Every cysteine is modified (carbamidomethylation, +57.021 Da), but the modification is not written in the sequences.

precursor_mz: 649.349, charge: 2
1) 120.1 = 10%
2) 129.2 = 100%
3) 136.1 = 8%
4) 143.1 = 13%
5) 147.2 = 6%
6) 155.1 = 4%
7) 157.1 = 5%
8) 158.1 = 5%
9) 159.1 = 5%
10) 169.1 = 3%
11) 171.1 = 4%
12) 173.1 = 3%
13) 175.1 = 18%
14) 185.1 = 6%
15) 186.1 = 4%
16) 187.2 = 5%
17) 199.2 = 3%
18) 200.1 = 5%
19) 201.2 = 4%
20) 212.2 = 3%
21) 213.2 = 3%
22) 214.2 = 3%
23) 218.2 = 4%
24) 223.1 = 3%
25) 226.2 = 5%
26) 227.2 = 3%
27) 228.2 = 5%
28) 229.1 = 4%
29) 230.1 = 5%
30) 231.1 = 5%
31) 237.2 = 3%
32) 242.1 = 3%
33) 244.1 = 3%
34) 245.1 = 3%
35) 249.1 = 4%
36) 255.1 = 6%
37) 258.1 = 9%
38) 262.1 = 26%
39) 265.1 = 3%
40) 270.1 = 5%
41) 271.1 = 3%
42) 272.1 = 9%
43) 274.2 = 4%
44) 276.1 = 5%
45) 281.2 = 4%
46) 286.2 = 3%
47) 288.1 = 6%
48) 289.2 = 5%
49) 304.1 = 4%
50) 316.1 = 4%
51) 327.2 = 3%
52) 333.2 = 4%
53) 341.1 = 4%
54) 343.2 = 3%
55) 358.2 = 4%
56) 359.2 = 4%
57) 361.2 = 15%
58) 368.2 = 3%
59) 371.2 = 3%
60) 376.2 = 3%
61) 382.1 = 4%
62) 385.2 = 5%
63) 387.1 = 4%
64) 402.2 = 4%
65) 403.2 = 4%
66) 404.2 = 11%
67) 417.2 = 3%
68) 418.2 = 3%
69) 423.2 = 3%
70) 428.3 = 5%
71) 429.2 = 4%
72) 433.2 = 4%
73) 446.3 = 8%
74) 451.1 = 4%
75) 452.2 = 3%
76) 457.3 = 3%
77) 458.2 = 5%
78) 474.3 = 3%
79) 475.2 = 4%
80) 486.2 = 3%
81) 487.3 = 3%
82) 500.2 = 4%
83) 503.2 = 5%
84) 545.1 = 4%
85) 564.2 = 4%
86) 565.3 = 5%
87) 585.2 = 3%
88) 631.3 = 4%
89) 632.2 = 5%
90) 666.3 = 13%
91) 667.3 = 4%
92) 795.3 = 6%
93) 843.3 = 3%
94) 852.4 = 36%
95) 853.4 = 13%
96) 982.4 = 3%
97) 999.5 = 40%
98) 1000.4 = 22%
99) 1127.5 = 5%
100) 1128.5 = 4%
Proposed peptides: {"GLKFGETYINR": "99%"}
Elemental formula: C59H92N16O17; Intensity explained: 38%; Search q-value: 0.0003; Protein's organism: Escherichia coli; Neutral mass: 1296.683 Da
Peak labels:
imm(F) 120.1
imm(Y) 136.1
a2 143.1
y1-H2O 157.1
b2 171.1
y1 175.1
y2-NH3 272.1
b3-H2O 281.2
y2 289.2
y3-NH3 385.2
y3 402.2
a4 418.2
b4-H2O 428.3
b4 446.3
b5 503.2
y4 565.3
b6 632.2
y5 666.3
y5 iso1 667.3
y6 795.3
y7 852.4
y7 iso1 853.4
y8-NH3 982.4
y8 999.5
y8 iso1 1000.4
y9 1127.5
y9 iso1 1128.5

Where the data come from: Material from Escherichia coli was analysed. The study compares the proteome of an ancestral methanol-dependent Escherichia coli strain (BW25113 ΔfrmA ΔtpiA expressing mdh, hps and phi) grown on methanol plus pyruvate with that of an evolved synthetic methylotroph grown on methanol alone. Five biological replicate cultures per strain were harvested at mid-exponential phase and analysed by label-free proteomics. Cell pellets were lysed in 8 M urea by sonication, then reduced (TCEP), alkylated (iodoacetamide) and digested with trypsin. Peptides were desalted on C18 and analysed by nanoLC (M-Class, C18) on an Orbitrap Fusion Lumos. Sample conditions: material: cells. For digestion, trypsin was used. Spectra were acquired on Orbitrap Fusion Lumos. Fragment masses are of low resolution, good to about 0.5 m/z.